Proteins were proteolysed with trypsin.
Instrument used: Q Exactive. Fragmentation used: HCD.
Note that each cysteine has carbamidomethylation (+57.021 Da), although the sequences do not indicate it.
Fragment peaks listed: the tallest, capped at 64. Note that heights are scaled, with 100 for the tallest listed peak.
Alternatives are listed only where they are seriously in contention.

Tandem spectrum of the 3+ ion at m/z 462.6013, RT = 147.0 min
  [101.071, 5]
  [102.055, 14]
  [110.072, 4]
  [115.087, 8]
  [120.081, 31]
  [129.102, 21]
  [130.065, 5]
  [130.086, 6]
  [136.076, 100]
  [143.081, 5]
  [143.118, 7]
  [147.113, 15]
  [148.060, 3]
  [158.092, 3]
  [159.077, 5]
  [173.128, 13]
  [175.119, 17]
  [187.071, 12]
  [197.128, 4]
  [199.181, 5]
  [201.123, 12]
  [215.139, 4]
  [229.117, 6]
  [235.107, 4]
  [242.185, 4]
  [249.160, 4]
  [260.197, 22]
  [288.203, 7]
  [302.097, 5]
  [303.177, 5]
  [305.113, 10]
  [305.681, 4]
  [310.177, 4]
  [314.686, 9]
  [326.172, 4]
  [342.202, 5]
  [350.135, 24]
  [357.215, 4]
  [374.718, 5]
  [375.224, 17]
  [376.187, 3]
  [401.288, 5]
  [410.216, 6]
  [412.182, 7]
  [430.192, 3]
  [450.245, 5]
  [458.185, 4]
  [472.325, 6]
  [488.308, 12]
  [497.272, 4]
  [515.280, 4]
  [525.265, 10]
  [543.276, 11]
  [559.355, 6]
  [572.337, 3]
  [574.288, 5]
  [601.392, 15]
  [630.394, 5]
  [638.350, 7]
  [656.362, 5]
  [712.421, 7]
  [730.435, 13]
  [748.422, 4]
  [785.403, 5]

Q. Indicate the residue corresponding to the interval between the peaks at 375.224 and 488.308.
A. Delta = 113.084; match: leucine or isoleucine (L/I) (residue mass 113.084).

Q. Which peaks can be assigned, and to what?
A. y1 (147.113) | y2 (260.197) | y3 (375.224) | y4 (488.308) | y5 (601.392) | y6 (730.435) | b2 (242.185) | b3 (357.215) | b5 (543.276) | b6 (656.362) | b7 (785.403) | y1-18 (129.102) | y1-17 (130.086) | y6-18 (712.421) | b5-18 (525.265) | b6-18 (638.350) | a5 (515.280) | int. DEG (302.097) | int. LID (342.202) | int. KDEG (430.192) | imm E (102.055)

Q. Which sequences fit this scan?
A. IKDEGIELIDLK
Est. probability: 99%
Other possibilities: n/a

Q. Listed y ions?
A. y1, y2, y3, y4, y5 and y6.